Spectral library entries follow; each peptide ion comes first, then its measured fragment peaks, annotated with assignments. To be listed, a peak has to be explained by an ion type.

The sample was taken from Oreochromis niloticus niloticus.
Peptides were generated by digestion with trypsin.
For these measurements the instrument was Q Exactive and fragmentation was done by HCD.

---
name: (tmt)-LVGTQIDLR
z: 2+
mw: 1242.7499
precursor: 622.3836
data:
  101.072: 6  # Q immonium
  112.087: 3  # R-NH3 immonium
  158.093: 7  # y1-NH3
  175.119: 30  # y1
  201.124: 3  # internal ID-CO
  229.119: 3  # internal ID
  230.171: 44  # intact tag
  271.177: 7  # y2-NH3
  288.204: 100  # y2
  315.260: 11  # a1
  343.255: 23  # b1
  386.204: 2  # y3-NH3
  414.329: 2  # a2
  442.324: 10  # b2
  499.345: 4  # b3
  600.395: 6  # b4
  700.457: 2  # a5
  728.453: 9  # b5
  802.444: 5  # y7
  841.536: 3  # b6
  901.510: 6  # y8
  956.564: 27  # b7
Assignment confidence: 0.90
Also possible: (tmt)-LVGTQLDLR 0.05